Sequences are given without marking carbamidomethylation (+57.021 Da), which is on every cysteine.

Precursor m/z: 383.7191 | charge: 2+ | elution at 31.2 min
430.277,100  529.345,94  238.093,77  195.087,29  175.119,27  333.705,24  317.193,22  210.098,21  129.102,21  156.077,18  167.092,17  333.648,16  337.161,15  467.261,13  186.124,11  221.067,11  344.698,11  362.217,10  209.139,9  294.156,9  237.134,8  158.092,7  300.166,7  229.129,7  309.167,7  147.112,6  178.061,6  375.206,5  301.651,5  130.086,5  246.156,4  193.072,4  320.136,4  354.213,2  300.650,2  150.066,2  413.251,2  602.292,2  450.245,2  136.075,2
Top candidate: (carb)-GHVIAAR (fairly high)
Elemental formula: C32H55N13O9
Error: -1.2 ppm
Observed mass: 765.424 Da
Order not fixed by the main ion series: none
Matched peaks: 175.119 -> y1, 246.156 -> y2, 317.193 -> y3, 430.277 -> y4, 529.345 -> y5, 333.705 -> y6^2, 238.093 -> b2, 337.161 -> b3, 450.245 -> b4, 158.092 -> y1-NH3, 229.129 -> y2-NH3, 300.166 -> y3-NH3, 413.251 -> y4-NH3, 210.098 -> a2, 309.167 -> a3, 375.206 -> p-NH3^2, 209.139 -> int. HV-CO, 237.134 -> int. HV

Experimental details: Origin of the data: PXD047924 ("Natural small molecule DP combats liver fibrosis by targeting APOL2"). The sample analysed here came from Homo sapiens. Sample conditions: strain: LX-2; material: hepatic stellate cells (live-cell labeling); comparison: 20 µM DP-PT probe versus 20 µM DP-PT probe plus 100 µM DP. For digestion, trypsin was used. Mass spectrometer: Q Exactive. Fragmentation method: HCD.